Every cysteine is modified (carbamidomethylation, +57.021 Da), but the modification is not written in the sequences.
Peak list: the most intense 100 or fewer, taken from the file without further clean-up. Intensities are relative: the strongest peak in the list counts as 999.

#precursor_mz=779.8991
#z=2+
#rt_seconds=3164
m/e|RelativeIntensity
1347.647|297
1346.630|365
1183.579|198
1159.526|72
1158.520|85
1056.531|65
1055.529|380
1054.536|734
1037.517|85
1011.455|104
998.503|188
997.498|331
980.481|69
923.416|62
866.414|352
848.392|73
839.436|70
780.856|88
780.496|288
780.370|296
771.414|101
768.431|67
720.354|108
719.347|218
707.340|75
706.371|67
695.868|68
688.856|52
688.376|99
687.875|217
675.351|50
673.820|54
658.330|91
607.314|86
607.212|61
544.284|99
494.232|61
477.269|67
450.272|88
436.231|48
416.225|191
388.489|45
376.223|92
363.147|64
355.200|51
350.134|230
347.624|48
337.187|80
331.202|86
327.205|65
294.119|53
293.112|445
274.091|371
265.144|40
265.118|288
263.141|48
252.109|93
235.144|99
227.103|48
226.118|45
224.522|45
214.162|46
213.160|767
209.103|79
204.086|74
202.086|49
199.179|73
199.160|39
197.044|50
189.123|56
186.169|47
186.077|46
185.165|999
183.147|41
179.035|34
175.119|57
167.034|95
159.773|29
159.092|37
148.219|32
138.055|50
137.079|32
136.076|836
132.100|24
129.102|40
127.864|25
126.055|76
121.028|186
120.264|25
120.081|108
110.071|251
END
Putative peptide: IVYEGPELNHAFGL
Probability correct: 99%
Calculated monoisotopic mass: 1557.7827 Da
Intensity explained: 55%
Protein: Prolow-density lipoprotein receptor-related protein 1 (LRP1, Q07954)
Protein positions: 735-748
Protein's organism: Homo sapiens
Identified fragments:
mz,ion
185.165,a2
136.076,imm(Y)
213.160,b2
1054.536,y10
293.112,int YE
1346.630,y12
997.498,y9
265.118,int YE-CO
110.071,imm(H)
350.134,int YEG
1183.579,y11
998.503,y9 13C
120.081,imm(F)
771.414,y7
544.284,y5
235.144,int VY-CO
252.109,int NH
376.223,b3
658.330,y6
1037.517,y10-NH3
209.103,int HA
980.481,y9-NH3
494.232,int ELNH
189.123,y2
673.820,y12++
294.119,int YE 13C
263.141,int VY
227.103,int PE
436.231,int LNHA
186.169,a2 13C
214.162,b2 13C
137.079,imm(Y) 13C
132.100,y1

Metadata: organism=Homo sapiens. Fragmentation was carried out by HCD.